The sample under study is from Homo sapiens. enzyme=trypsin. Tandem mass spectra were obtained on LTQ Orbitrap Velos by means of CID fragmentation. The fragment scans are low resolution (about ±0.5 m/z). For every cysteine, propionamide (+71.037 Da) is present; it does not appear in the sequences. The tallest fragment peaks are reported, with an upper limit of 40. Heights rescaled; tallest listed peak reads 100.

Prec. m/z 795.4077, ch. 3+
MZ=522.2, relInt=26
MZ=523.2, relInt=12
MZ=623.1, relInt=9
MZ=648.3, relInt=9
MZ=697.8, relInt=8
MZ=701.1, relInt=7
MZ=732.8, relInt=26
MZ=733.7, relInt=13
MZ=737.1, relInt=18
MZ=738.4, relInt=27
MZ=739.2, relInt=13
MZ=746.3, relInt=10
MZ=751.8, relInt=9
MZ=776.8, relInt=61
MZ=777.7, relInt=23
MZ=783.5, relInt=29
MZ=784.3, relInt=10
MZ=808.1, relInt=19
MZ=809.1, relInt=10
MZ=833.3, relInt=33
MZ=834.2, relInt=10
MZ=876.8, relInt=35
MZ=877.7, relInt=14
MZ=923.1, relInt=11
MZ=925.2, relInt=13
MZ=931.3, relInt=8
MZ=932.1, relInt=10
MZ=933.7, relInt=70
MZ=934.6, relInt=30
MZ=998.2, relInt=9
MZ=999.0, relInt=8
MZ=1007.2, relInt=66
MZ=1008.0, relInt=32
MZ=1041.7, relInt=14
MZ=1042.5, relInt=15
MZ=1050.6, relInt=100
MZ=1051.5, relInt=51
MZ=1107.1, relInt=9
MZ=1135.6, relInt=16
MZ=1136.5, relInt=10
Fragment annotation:
- y4, 522.2
- y4 iso1, 523.2
- y5, 623.1
- y12++, 648.3
- y13++, 697.8
- y6, 737.1
- y15++, 776.8
- y7, 808.1
- y7 iso1, 809.1
- y16++, 833.3
- y17++, 876.8
- b19++, 932.1
- y18++, 933.7
- y19++, 1007.2
- y20++, 1050.6
Interpretation: LGLSFNSISAVDN[Deamidated]GSLANTPHLR [favoured, 65%]; or LGLSFNSISAVDNGSLAN[Deamidated]TPHLR [outside chance, 20%]; or LGLSFNSISAVDNGSLANTPHLR with an M+1 precursor [outside chance, 5%]
Protein match: Decorin (DCN, P07585)
Protein positions: 250-272
Observed mass: 2383.201 Da